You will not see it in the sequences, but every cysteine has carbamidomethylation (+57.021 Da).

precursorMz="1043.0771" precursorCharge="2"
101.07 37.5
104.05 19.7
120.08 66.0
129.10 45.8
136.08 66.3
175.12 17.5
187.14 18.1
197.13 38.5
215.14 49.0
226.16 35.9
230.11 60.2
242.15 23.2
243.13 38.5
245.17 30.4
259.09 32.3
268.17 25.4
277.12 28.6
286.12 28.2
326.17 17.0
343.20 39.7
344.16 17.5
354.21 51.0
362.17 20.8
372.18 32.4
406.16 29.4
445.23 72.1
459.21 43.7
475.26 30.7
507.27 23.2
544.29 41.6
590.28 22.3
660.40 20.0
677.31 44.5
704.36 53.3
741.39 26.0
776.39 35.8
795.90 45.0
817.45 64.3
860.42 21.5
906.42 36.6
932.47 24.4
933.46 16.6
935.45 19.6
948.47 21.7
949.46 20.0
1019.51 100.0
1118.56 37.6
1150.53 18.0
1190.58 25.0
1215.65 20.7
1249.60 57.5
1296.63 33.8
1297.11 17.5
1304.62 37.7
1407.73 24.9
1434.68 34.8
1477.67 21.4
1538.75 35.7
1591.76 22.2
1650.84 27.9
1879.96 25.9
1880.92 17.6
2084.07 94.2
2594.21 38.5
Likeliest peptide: TLAGLVVQLLQFQEDAFGK(+8)
Match probability: 35%
Other candidates: none in contention
Observed mass: 2084.140 Da
Labelled peaks: imm(Q) (101.07), imm(F) (120.08), a2 (187.14), b2-H2O (197.13), b2 (215.14), b3-H2O (268.17), b4 (343.20), y8 (949.46), y10 (1190.58)

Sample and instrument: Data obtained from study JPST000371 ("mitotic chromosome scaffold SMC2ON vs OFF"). The analysed material came from Gallus gallus. Sample details: material: mitotic chromosome scaffold; silac mix: SMC2 on versus SMC2 off. The proteins had been digested by trypsin. Spectra from LTQ Orbitrap Velos.